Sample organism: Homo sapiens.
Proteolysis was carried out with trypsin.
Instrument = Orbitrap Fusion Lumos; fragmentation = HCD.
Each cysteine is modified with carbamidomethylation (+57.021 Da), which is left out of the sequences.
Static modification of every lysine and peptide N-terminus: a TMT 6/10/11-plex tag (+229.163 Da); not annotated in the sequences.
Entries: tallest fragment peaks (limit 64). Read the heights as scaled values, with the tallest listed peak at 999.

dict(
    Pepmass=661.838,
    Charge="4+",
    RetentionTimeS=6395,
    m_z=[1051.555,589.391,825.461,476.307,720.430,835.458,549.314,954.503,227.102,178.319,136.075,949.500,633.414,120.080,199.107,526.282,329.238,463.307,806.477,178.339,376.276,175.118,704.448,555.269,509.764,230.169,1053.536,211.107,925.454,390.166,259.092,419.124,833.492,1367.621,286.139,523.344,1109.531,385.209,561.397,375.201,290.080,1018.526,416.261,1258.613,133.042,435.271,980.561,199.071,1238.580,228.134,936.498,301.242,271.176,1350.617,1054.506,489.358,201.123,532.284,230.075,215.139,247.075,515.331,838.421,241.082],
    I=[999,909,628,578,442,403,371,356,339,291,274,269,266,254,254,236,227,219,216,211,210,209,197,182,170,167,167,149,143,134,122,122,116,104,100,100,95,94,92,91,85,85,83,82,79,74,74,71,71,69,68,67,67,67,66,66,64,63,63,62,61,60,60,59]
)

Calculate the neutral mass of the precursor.
Taking the proton mass 1.00728 off the m/z and then multiplying by 4 gives 2643.323 Da.

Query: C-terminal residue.
Arginine (R).

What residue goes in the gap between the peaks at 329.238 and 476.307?
Subtraction gives 147.069, which matches the residue mass of phenylalanine (F) (147.068).

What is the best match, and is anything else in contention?
1. VFIMDNCEELIPEYLNFIR	secure, 99%

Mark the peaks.
| m/z | ion |
|---|---|
| 120.080 | imm. F |
| 133.042 | imm. C(cam) |
| 136.075 | imm. Y |
| 175.118 | y1 |
| 199.107 | internal-PE-CO |
| 227.102 | internal-PE |
| 228.134 | internal-LN |
| 230.075 | internal-DN |
| 230.169 | whole tag |
| 241.082 | internal-EE-H2O |
| 247.075 | internal-MD |
| 259.092 | internal-EE |
| 271.176 | y2-NH3 |
| 290.080 | internal-CE |
| 301.242 | a1 |
| 329.238 | b1 |
| 375.201 | internal-LNF |
| 390.166 | internal-PEY |
| 419.124 | internal-CEE |
| 435.271 | y3 |
| 476.307 | b2 |
| 526.282 | y8(2+) |
| 532.284 | y4-NH3 |
| 549.314 | y4 |
| 561.397 | a3 |
| 589.391 | b3 |
| 720.430 | b4 |
| 825.461 | y6 |
| 835.458 | b5 |
| 936.498 | y7-H2O |
| 949.500 | b6 |
| 954.503 | y7 |
| 1051.555 | y8 |
| 1109.531 | b7 |
| 1238.580 | b8 |
| 1367.621 | b9 |